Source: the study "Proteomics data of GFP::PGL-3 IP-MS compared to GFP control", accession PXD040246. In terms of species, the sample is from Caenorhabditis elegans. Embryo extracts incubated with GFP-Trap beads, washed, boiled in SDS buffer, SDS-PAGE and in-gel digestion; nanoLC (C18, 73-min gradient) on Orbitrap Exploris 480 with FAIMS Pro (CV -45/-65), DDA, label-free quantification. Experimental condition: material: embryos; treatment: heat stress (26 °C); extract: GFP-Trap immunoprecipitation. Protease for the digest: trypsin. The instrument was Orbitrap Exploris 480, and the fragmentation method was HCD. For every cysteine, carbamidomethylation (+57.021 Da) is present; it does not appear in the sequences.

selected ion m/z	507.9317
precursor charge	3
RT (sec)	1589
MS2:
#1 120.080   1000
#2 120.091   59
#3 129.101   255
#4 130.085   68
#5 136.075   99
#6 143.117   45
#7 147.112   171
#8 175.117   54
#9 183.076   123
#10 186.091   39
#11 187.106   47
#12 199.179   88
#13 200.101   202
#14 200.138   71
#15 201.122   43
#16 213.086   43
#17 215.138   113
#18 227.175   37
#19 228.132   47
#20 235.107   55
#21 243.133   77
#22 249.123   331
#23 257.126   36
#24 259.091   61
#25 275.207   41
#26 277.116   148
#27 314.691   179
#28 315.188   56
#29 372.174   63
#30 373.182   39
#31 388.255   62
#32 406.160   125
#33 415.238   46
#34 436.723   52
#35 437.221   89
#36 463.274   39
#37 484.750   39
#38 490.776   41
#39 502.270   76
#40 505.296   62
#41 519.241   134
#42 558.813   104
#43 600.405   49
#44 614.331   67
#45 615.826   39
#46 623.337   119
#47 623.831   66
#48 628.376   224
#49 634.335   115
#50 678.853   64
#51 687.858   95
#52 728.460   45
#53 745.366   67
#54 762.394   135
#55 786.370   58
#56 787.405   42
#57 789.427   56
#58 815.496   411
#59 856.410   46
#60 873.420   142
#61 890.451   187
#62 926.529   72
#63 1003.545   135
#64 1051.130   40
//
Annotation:
- y(1)+ +K, 147.11
- y(2)+ +K, 275.21
- y(4)+ +ET, 505.30
- y(5)+ +E, 634.34
- y(6)+ +Q, 762.39
- y(7)+ +Q, 890.45
- y(8)+ +I, 1003.55
- y(8)++, 502.27
- y(9)++ +L, 558.81
- y(10)++ +E, 623.34
- y(11)++ +E, 687.86
- b(2)+ +FE, 277.12
- b(3)+ +E, 406.16
- b(4)+ +L, 519.24
- y(1)-H2O+, 129.10
- y(1)-NH3+, 130.09
- y(6)-NH3+, 745.37
- y(6)-NH3++, 373.18
- y(7)-NH3+, 873.42
- y(7)-H2O++, 436.72
- y(7)-NH3++, 437.22
- y(10)-H2O++, 614.33
- y(11)-H2O++, 678.85
- a(2)+, 249.12
- internal LI-CO, 199.18
- internal EL-CO, 215.14
- internal LI, 227.18
- internal EL, 243.13
- internal EE, 259.09
- internal EEL, 372.17
- F immonium, 120.08
Possible identities:
1. FEELIQQEETKK | 0.99
Modifications: none
Formula: C67H108N16O24
Calculated mass: 1520.7722 Da
Error: +0.7 ppm
Share of listed intensity explained: 62%
Bond coverage: 10 of 11
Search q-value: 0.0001
Protein's organism: Caenorhabditis elegans
Precursor neutral mass: 1520.773 Da
Residues whose order the peaks leave open: E9-T10